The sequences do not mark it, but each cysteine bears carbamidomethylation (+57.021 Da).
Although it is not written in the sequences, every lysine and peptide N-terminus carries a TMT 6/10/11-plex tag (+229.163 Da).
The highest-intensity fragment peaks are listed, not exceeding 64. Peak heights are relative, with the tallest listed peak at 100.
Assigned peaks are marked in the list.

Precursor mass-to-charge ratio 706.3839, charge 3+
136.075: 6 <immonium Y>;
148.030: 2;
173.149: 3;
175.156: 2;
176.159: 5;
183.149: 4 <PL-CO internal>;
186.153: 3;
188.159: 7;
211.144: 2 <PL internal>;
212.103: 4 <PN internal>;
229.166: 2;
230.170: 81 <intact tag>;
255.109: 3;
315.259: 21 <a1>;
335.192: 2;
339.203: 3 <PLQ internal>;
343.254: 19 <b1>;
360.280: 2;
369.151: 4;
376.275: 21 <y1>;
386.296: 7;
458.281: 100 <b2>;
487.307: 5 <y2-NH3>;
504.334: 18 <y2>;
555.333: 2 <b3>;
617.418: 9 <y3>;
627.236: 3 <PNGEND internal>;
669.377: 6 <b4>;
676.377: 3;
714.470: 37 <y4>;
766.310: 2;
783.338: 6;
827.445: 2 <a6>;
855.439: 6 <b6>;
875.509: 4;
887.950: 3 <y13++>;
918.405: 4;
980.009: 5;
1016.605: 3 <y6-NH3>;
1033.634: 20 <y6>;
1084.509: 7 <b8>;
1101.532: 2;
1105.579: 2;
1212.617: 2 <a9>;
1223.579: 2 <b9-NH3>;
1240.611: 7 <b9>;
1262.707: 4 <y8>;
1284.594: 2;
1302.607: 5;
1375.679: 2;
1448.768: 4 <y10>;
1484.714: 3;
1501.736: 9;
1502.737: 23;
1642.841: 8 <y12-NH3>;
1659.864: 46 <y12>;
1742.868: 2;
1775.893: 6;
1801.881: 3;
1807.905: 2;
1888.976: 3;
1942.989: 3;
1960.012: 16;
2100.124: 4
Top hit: IDPNGENDRYPLQK
Posterior probability: 99%
Competing matches: n/a
Modified residues: only the fixed ones; Molecular formula: C87[13C]8H151N23[15N]2O29; Bond coverage: 11 of 13; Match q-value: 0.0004; Precursor neutral mass: 2116.130 Da; Stretches of unproven order: G5-E6, N7-D8

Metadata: The sample was digested using trypsin. Acquired on Orbitrap Fusion Lumos.